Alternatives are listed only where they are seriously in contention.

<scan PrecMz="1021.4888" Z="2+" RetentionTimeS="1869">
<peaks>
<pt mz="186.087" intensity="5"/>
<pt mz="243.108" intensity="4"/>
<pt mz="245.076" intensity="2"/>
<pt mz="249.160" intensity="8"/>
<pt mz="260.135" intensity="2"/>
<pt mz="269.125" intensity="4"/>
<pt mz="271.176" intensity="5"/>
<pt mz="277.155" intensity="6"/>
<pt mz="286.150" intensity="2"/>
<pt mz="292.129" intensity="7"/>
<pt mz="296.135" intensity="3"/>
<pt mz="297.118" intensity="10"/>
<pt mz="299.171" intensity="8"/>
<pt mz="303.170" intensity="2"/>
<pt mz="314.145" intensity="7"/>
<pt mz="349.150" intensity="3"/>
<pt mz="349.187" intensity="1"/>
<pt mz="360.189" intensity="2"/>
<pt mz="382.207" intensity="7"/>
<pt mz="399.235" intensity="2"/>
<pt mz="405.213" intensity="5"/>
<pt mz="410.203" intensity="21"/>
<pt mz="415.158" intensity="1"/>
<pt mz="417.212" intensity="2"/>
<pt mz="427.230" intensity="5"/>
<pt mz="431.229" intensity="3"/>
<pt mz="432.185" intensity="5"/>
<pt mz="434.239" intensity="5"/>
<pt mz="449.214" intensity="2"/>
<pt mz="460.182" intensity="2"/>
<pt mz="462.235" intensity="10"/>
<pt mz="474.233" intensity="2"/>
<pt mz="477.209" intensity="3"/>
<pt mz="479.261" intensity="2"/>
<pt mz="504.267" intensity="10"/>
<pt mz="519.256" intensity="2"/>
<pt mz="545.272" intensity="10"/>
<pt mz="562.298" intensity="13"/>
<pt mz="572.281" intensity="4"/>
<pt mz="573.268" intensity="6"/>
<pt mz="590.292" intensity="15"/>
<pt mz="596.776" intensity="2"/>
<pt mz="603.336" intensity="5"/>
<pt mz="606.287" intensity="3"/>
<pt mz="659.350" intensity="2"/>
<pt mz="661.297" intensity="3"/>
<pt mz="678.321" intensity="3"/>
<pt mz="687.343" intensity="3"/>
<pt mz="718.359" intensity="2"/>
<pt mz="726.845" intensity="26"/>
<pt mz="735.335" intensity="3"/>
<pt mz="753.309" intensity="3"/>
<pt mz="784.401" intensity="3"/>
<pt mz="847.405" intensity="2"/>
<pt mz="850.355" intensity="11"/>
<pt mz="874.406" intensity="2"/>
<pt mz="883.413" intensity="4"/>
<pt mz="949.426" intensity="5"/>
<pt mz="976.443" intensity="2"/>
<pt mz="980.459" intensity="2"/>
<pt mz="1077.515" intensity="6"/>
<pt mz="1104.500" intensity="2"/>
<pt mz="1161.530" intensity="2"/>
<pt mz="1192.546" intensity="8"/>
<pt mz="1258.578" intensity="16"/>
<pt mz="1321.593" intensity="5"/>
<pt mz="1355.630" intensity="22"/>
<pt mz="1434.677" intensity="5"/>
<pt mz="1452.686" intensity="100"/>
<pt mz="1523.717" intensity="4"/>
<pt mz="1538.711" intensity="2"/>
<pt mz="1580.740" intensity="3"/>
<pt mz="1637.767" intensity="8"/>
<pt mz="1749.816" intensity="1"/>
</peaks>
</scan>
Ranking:
1) LYQGGAPPPGGAEEDVKDEL: high
Modified residues: none | Matched intensity: 68% | Cleavages seen: 14 of 19 | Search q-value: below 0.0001 | Protein: Endoplasmic reticulum chaperone BIP (NEZAVI_LOCUS11032, A0A9P0HHD9) | Location: 632-651 | Precursor neutral mass: 2040.963 Da
Annotated peaks: 504.267 (y4); 603.336 (y5); 718.359 (y6); 847.405 (y7); 976.443 (y8); 1104.500 (y10); 1161.530 (y11); 1258.578 (y12); 1355.630 (y13); 678.321 (y13(2+)); 1452.686 (y14); 726.845 (y14(2+)); 1523.717 (y15); 1580.740 (y16); 1637.767 (y17); 883.413 (y18(2+)); 277.155 (b2); 405.213 (b3); 462.235 (b4); 519.256 (b5); 590.292 (b6); 687.343 (b7); 784.401 (b8); 1538.711 (b16); 1434.677 (y14-H2O); 874.406 (y18-H2O(2+)); 572.281 (b6-H2O); 573.268 (b6-NH3); 249.160 (a2); 434.239 (a4); 562.298 (a6); 659.350 (a7); 186.087 (int. QG); 243.108 (int. QGG); 245.076 (int. ED); 292.129 (int. YQ); 314.145 (int. QGGA); 349.150 (int. YQG); 349.187 (int. PPPG)

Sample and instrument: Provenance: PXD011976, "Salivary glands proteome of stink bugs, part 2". The sample under study is from Nezara viridula. Sample details: material: salivary glands; sex and stage: mature female; extract: soluble protein extract, trypsin digest. The digest was prepared with trypsin. MS/MS acquired on Q Exactive Plus.